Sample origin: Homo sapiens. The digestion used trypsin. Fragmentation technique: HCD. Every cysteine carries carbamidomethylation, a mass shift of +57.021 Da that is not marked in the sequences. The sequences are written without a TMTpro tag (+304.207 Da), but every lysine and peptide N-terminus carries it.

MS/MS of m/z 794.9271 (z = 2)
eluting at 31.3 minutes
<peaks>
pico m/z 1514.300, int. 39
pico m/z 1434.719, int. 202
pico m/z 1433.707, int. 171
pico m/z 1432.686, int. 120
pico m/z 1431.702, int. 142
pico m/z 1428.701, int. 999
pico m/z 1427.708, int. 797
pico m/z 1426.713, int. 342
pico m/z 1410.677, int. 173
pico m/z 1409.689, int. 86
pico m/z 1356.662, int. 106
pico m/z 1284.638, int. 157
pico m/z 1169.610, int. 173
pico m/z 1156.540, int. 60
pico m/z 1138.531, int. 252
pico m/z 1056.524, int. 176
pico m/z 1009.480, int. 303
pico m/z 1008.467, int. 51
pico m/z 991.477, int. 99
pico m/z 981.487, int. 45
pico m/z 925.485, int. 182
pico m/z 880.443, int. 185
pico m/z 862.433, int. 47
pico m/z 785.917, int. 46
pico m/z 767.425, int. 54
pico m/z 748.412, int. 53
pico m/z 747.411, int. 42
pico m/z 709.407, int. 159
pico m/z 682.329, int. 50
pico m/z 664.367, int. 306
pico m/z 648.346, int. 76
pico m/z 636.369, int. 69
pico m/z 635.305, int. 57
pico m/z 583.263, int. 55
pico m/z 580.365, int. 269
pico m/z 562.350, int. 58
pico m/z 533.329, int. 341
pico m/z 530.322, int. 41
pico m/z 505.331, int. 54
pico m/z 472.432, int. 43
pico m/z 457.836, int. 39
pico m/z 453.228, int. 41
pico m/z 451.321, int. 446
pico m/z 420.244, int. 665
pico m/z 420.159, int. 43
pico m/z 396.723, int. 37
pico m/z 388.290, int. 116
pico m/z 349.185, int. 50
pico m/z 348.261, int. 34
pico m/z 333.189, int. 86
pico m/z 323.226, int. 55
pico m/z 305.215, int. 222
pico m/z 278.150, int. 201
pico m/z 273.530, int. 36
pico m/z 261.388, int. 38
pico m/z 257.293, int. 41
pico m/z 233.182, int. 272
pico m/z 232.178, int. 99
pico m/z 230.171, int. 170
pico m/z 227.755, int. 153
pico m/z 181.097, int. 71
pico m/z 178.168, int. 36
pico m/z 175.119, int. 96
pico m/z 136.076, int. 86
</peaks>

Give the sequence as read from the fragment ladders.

Neutral mass 1587.840 Da (precursor m/z 794.9271, 2+).

y series, C-terminal end first, starting from the mass of water plus a proton (19.018):
y1 451.321: +432.303 = K(+304.21)
y2 580.365: +129.044 = E
y3 709.407: +129.042 = E
y5 925.485: +216.078 = possibly D + T, or E + S
y6 1056.524: +131.039 = M
y7 1169.610: +113.086 = L/I
Remaining mass between the last y ion and MH+: 419.24 = D with the terminal +304.21

b-ion series, N-terminus onward, starting at 1.007 (a proton):
b1 420.244: +419.237 = D with the terminal +304.21
b2 533.329: +113.085 = L/I
b3 664.367: +131.038 = M
b5 880.443: +216.076 = possibly D + T, or E + S
b6 1009.480: +129.037 = E
b7 1138.531: +129.051 = E
Whole peptide (MH+, less water) minus the last b ion: 432.31 = K(+304.21)

From these steps alone: DLM{216.076}EEK. Leu and Ile weigh the same, so both are written L.

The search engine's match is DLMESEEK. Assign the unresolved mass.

- ES: calculated 216.075, observed 216.076
Total: 1587.831 Da calculated, 1587.840 Da from the precursor.

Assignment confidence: 99%
Peaks accounted for: 305.215 intact tag; 420.244 b1; 451.321 y1; 505.331 a2; 533.329 b2; 562.350 y2-H2O; 580.365 y2; 636.369 a3; 664.367 b3; 709.407 y3; 785.917 precursor-H2O++; 862.433 b5-H2O; 880.443 b5; 925.485 y5; 981.487 a6; 991.477 b6-H2O; 1009.480 b6; 1056.524 y6; 1138.531 b7; 1169.610 y7